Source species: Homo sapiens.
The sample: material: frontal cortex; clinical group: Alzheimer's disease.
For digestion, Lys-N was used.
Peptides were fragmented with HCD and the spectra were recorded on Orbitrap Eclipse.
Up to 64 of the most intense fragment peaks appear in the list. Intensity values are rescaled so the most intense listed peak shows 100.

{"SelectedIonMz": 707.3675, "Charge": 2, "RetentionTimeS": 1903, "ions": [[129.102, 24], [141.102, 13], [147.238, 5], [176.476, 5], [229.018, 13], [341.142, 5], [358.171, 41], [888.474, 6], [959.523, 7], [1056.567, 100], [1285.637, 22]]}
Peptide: KGGDPALIRETQE (very likely, 90%)
Formula: C59H100N18O22
Explained intensity: 75%
Bond coverage: 4 of 12
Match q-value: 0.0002
From protein: Serine--tRNA ligase, cytoplasmic (SARS1, P49591)
Position in protein: 12-24
Organism: Homo sapiens
Observed mass: 1412.720 Da
Order taken from the database: G2-D4, L7-E13
What each peak is: 888.474 -> y7, 959.523 -> y8, 1056.567 -> y9, 1285.637 -> y12, 358.171 -> b4, 341.142 -> b4-NH3